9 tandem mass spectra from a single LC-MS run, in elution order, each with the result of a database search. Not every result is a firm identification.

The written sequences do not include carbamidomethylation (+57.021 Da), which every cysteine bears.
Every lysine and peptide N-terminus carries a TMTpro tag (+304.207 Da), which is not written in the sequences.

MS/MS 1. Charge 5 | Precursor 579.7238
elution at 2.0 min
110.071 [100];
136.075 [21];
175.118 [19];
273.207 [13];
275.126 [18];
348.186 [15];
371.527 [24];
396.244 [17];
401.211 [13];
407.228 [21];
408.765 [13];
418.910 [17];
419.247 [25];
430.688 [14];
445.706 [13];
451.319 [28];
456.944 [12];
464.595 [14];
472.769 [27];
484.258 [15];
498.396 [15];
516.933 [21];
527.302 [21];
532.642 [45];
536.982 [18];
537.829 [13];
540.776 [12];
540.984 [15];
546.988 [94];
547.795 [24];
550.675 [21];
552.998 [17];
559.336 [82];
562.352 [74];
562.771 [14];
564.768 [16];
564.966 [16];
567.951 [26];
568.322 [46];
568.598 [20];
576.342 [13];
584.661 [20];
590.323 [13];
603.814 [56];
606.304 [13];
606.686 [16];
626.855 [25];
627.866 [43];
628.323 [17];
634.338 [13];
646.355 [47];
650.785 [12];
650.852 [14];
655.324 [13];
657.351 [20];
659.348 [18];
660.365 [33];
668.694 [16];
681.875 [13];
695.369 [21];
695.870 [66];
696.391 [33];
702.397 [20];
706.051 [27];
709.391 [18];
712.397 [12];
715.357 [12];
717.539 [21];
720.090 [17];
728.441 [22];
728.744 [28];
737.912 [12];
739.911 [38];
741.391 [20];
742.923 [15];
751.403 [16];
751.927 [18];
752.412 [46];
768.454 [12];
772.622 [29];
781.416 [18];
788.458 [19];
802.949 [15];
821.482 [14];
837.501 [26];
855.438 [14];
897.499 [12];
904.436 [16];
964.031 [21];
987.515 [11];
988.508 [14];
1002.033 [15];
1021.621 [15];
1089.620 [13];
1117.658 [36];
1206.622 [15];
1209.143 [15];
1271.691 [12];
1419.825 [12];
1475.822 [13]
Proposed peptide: RDQNYPGAIAIHHPNVAEKR (fairly high, 90%)
Peak annotations:
imm H: 110.071
imm Y: 136.075
y1: 175.118
b4-NH3²⁺: 401.211
y8³⁺: 418.910
y8³⁺ iso1: 419.247
y9³⁺: 464.595
y7²⁺: 559.336
b2: 576.342
b8²⁺: 603.814
y8²⁺: 627.866
b9²⁺: 660.365
b10²⁺: 695.870
y9²⁺: 696.391
b11²⁺: 752.412
y11²⁺: 788.458
y7: 1117.658
b8: 1206.622
y19-NH3²⁺: 1209.143

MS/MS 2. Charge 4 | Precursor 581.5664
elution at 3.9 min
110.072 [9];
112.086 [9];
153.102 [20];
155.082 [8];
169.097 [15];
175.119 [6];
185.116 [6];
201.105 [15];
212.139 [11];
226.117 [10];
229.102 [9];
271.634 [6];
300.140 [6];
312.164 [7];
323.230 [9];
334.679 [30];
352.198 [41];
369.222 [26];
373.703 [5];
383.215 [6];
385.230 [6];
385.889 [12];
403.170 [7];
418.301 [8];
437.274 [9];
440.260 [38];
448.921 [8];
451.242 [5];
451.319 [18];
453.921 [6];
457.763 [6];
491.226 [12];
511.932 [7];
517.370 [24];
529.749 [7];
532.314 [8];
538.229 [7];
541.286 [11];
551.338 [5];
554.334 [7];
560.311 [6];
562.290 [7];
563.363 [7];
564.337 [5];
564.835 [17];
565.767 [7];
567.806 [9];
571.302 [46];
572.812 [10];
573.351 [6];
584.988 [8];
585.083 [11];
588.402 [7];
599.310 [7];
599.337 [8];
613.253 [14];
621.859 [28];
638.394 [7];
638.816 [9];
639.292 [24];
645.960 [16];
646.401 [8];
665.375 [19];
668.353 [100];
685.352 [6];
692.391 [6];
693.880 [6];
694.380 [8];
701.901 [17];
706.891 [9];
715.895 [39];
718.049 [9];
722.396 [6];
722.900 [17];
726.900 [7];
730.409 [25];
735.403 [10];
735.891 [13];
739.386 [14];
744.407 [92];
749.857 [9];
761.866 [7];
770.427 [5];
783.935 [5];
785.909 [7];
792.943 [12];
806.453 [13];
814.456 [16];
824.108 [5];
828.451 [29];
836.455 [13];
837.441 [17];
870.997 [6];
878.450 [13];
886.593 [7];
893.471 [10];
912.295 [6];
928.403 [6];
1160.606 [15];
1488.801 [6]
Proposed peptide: IVAERPGTNSTGPAPMAPPR (high, 99%)
Peak annotations:
imm R-NH3: 112.086
PG internal: 155.082
PA internal: 169.097
y1: 175.119
y3²⁺: 185.116
PM-CO internal: 201.105
GPA internal: 226.117
PM internal: 229.102
y6²⁺: 334.679
y3-NH3: 352.198
y3: 369.222
b1: 418.301
b5²⁺: 437.274
y4: 440.260
b2: 517.370
b8²⁺: 564.835
y5: 571.302
b3: 588.402
b9²⁺: 621.859
b10²⁺: 665.375
y6: 668.353
b11-H2O²⁺: 706.891
b11²⁺: 715.895
b12-H2O²⁺: 735.403
b12-NH3²⁺: 735.891
y7: 739.386
b12²⁺: 744.407
b13-H2O²⁺: 783.935
b13²⁺: 792.943
b14²⁺: 828.451
y8: 836.455
y9: 893.471

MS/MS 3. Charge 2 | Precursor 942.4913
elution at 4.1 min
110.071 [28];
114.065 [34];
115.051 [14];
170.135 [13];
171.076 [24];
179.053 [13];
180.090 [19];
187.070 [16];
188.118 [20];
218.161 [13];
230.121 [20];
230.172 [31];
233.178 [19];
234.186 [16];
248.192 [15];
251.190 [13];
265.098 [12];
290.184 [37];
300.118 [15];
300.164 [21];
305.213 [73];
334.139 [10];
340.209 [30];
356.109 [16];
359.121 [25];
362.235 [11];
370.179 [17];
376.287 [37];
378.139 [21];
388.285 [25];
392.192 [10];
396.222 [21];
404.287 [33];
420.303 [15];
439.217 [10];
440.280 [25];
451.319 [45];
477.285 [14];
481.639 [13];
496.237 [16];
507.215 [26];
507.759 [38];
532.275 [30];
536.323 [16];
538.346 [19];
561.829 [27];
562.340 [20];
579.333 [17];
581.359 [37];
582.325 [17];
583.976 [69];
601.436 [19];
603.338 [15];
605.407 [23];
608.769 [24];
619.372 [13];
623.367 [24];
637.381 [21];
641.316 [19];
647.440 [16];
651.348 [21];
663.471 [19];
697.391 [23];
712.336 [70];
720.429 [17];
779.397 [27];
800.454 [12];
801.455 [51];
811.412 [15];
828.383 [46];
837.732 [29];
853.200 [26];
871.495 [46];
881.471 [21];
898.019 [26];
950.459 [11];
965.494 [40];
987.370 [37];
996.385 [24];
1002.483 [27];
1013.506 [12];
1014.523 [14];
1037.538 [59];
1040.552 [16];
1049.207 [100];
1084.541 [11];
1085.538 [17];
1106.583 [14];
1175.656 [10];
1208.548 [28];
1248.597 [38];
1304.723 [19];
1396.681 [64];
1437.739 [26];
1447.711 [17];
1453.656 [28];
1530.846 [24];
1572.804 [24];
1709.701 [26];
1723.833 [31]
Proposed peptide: VCSQYAAYGEK (fairly high, 90%)
Peak annotations:
whole tag: 305.213
a1: 376.287
b1: 404.287
y1: 451.319
a2: 536.323
y3-H2O: 619.372
y3: 637.381
b3: 651.348
b4: 779.397
y4: 800.454
y5: 871.495
b6: 1013.506
b7: 1084.541

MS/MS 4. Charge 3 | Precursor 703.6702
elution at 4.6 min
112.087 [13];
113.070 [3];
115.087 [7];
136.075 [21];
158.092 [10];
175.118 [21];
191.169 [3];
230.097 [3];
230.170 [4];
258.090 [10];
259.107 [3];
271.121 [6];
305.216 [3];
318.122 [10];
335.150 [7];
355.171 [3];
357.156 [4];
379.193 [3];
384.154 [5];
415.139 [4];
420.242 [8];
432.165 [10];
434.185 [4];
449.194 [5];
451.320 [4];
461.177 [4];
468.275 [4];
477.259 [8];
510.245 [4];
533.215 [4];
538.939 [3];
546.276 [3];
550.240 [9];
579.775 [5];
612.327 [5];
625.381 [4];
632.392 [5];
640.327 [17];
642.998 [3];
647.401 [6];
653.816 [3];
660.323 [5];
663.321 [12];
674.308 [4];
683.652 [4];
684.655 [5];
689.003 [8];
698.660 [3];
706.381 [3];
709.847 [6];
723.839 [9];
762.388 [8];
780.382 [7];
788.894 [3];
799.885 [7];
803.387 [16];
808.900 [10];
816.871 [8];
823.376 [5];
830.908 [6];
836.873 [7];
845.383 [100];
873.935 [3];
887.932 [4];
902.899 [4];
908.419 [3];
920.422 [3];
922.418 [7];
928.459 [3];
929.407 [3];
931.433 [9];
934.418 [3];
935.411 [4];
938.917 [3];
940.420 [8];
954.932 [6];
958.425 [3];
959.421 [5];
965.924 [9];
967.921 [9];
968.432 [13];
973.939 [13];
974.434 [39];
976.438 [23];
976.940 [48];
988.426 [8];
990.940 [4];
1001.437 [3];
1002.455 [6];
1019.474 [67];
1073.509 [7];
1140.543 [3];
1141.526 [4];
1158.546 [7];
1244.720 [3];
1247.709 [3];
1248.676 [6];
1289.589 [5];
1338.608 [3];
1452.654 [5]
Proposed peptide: DGYYMRPCVLTNCR (high, 99%)
Peak annotations:
imm R-NH3: 112.087
imm Y: 136.075
y1-NH3: 158.092
y1: 175.118
PC-CO internal: 230.097
PC internal: 258.090
whole tag: 305.216
y2-NH3: 318.122
y2: 335.150
PCV internal: 357.156
GYY internal: 384.154
b1: 420.242
y3-NH3: 432.165
y3: 449.194
b2: 477.259
y8²⁺: 510.245
y4-NH3: 533.215
y4: 550.240
y9-NH3²⁺: 579.775
a3: 612.327
b3: 640.327
y10²⁺: 653.816
y5: 663.321
b8²⁺: 674.308
b9²⁺: 723.839
y6: 762.388
b10²⁺: 780.382
b4: 803.387
y12²⁺: 816.871
b11²⁺: 830.908
y13-NH3²⁺: 836.873
y13²⁺: 845.383
b12²⁺: 887.932
y7: 922.418
b5: 934.418
b13-NH3²⁺: 959.421
y8-NH3: 1002.455
y8: 1019.474
b6-NH3: 1073.509
y9-NH3: 1158.546
y10-NH3: 1289.589
y11-NH3: 1452.654

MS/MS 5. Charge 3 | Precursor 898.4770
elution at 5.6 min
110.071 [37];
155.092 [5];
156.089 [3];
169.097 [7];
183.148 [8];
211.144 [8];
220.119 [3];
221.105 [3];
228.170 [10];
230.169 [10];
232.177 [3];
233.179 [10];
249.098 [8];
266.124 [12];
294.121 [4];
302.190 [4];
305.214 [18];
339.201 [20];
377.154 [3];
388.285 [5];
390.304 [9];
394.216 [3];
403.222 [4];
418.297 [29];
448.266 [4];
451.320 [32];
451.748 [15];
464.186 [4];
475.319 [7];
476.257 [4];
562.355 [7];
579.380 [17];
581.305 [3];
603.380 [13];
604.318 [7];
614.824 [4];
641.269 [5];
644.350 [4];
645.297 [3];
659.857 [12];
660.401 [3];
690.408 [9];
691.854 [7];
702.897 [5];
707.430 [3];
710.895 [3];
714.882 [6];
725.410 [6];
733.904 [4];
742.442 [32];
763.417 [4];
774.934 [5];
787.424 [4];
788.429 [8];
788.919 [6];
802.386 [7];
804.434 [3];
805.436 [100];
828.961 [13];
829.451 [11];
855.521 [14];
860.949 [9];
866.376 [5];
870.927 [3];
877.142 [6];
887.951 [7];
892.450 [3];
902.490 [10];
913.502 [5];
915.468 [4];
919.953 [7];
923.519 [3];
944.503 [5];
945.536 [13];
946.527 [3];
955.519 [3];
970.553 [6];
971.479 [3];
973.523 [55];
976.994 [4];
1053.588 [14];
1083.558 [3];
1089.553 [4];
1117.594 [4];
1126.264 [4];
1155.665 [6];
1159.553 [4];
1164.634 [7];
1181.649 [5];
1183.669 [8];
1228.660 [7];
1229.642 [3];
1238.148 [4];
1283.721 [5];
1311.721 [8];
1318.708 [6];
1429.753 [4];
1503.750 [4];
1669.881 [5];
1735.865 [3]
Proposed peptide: LGQSDPAPLQHQM(+15.99)DIYQK (high, 99%)
Peak annotations:
imm H: 110.071
PA internal: 169.097
PL-CO internal: 183.148
PL internal: 211.144
QH internal: 266.124
whole tag: 305.214
PLQ internal: 339.201
a1: 390.304
b1: 418.297
y1: 451.320
b2: 475.319
PLQH internal: 476.257
y2-NH3: 562.355
y2: 579.380
b3: 603.380
PLQHQ internal: 604.318
PAPLQH internal: 644.350
y8-CH4SO²⁺: 659.857
b4: 690.408
y8²⁺: 691.854
y3-NH3: 725.410
y3: 742.442
b5-H2O: 787.424
b12²⁺: 788.919
b5: 805.436
y4: 855.521
y11²⁺: 860.949
parent-CH4SO³⁺: 877.142
y12-NH3²⁺: 887.951
b6: 902.490
b14²⁺: 919.953
a7: 945.536
b7-H2O: 955.519
y5: 970.553
b7: 973.523
y6-CH4SO: 1053.588
y6: 1117.594
a9: 1155.665
y7-CH4SO: 1181.649
b9: 1183.669
a10: 1283.721
b10: 1311.721
y8-CH4SO: 1318.708

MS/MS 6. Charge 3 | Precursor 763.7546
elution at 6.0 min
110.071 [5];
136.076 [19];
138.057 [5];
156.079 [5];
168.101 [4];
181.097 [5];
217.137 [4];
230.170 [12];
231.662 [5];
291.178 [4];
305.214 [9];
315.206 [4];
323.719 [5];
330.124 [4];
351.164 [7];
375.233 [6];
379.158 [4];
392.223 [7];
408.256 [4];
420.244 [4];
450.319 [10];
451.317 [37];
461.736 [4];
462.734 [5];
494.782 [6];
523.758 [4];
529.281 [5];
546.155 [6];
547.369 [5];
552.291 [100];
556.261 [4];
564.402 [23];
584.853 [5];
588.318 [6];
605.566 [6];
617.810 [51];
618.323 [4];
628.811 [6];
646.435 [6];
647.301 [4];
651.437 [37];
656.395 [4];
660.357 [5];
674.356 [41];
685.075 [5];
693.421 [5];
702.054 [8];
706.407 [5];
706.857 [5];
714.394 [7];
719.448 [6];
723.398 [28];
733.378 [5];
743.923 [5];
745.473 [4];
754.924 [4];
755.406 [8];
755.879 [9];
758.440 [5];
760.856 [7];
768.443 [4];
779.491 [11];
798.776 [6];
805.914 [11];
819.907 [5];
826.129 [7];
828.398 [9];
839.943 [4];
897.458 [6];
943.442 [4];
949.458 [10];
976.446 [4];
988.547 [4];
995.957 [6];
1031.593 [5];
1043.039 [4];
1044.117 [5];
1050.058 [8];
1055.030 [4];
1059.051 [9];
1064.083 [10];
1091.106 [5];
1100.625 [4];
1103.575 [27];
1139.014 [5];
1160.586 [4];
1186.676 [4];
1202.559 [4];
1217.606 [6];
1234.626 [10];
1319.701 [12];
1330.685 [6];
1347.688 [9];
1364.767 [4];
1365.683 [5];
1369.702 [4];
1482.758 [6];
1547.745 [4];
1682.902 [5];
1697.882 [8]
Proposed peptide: RNVEGQDMLYQSLK (high, 99%)
Peak annotations:
imm Y: 136.076
whole tag: 305.214
YQS internal: 379.158
y1: 451.317
b6²⁺: 494.782
a2: 547.369
b7²⁺: 552.291
y2: 564.402
b8²⁺: 617.810
a3: 646.435
y3: 651.437
b9²⁺: 674.356
b10²⁺: 755.879
y4: 779.491
b11²⁺: 819.907
b6: 988.547
b7: 1103.575
y7: 1186.676
b8-NH3: 1217.606
b8: 1234.626
a9: 1319.701
b9-NH3: 1330.685
b9: 1347.688
y12-NH3: 1697.882

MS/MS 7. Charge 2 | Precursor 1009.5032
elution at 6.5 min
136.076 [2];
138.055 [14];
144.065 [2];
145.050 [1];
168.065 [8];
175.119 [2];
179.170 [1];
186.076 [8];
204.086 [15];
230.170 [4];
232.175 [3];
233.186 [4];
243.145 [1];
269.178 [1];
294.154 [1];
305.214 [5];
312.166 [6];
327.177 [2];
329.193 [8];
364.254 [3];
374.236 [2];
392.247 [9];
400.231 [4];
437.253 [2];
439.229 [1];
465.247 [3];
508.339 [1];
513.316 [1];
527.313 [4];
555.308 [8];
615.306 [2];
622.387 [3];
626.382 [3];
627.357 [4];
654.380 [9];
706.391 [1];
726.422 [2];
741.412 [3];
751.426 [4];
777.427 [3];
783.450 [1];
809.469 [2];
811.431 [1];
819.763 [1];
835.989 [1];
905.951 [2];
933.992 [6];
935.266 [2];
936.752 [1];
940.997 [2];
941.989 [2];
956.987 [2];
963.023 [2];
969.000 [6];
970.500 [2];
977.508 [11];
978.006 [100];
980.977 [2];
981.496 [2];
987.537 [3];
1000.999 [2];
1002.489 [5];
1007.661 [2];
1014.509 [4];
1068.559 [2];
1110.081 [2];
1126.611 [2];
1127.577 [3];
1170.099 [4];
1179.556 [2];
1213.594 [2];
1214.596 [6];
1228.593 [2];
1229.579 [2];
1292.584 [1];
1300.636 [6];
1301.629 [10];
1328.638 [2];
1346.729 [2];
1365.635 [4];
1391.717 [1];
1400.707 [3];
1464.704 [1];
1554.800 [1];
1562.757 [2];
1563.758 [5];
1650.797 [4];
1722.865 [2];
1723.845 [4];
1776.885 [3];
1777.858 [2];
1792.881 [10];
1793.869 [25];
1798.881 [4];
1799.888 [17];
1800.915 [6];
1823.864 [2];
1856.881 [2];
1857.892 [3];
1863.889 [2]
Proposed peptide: SYVSSGEM(+15.99)MVGGLAPGR (low, 50%) or SYVSSGEMM(+15.99)VGGLAPGR (low, 50%)
The peaks do not settle the modification site.
Peak annotations (best match):
imm Y: 136.076
y1: 175.119
whole tag: 305.214
y3-NH3: 312.166
y3: 329.193
a1: 364.254
b1: 392.247
y4: 400.231
y5: 513.316
a2: 527.313
b2: 555.308
a3: 626.382
y7: 627.357
b3: 654.380
y8: 726.422
b4: 741.412
parent-CH4SO²⁺: 977.508
parent-NH3²⁺: 1000.999
b7: 1014.509
y13-CH4SO: 1213.594
b9-CH4SO: 1228.593
b9: 1292.584
y14-CH4SO: 1300.636
y16-CH4SO: 1562.757
b15-CH4SO: 1722.865

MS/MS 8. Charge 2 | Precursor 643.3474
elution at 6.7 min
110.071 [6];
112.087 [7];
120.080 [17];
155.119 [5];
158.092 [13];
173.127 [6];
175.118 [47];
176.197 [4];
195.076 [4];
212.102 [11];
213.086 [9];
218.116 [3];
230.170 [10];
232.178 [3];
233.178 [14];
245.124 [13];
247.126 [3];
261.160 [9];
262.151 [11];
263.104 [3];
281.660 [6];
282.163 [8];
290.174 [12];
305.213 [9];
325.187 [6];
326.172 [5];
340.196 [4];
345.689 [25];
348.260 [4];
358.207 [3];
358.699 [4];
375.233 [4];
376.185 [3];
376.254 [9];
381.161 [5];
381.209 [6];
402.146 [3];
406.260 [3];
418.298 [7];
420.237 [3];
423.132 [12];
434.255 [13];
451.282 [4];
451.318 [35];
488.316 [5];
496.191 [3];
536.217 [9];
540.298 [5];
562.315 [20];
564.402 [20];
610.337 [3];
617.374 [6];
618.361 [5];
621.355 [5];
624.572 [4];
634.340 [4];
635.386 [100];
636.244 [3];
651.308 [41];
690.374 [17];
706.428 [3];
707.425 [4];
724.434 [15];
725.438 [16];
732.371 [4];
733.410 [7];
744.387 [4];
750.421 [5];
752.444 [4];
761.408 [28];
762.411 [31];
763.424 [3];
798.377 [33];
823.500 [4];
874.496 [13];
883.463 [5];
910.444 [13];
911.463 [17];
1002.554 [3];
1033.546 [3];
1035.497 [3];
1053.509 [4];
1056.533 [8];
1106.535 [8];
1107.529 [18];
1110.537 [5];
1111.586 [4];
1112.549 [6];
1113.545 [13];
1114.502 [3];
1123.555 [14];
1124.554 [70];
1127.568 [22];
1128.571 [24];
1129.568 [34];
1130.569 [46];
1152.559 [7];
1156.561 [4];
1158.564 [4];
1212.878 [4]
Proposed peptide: ACDFLLSR (high, 99%)
Peak annotations:
imm R-NH3: 112.087
imm F: 120.080
y1-NH3: 158.092
y1: 175.118
y2-NH3: 245.124
y2: 262.151
whole tag: 305.213
a1: 348.260
y3-NH3: 358.207
y3: 375.233
DFL internal: 376.185
b1: 376.254
CDF internal: 423.132
y4: 488.316
CDFL internal: 536.217
y5-H2O: 617.374
y5-NH3: 618.361
parent-H2O²⁺: 634.340
y5: 635.386
b3: 651.308
y6: 750.421
b4: 798.377
a5: 883.463
y7: 910.444
b5: 911.463
b7: 1111.586

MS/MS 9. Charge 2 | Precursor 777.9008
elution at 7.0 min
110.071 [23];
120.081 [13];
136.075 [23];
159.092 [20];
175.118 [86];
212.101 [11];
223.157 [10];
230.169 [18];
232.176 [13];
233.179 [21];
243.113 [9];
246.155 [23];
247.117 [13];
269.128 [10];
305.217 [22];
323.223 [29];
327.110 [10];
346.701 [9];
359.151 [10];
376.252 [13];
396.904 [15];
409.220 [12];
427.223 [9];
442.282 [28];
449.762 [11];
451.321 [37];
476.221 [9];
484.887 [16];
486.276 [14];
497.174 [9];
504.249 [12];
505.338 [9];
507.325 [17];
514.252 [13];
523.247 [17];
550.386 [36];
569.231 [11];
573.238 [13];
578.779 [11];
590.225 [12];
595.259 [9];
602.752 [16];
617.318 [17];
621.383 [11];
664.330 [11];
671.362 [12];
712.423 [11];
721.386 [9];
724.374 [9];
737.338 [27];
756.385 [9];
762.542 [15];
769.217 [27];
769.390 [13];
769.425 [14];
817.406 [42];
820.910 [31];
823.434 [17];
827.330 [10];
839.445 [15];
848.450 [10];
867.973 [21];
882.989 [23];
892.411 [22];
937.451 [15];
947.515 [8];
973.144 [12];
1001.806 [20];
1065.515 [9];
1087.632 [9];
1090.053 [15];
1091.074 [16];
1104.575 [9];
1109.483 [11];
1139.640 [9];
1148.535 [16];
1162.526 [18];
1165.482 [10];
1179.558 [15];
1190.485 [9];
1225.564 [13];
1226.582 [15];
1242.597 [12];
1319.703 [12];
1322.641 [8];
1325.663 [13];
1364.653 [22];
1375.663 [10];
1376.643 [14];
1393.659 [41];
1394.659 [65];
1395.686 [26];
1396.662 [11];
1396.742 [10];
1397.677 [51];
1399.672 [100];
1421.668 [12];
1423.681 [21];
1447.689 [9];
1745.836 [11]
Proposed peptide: ANQISFNWDR (fairly high, 90%)
Peak annotations:
imm F: 120.081
imm W: 159.092
y1: 175.118
whole tag: 305.217
b1: 376.252
y3: 476.221
y4-NH3: 573.238
y5: 737.338
parent-NH3²⁺: 769.390
y7: 937.451
b6-H2O: 947.515
y8: 1065.515
y9-NH3: 1162.526
y9: 1179.558

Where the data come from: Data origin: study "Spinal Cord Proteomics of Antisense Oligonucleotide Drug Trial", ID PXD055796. The sample comes from Homo sapiens. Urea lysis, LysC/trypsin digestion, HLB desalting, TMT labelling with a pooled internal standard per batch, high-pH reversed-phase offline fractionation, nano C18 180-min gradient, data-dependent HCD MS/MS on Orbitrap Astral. Sample details: run type: fraction series; material: spinal cord tissue; extract: high-pH reversed-phase peptide fraction; fraction: 87. Proteins were subjected to digestion with trypsin. Measured on Orbitrap Astral (HCD).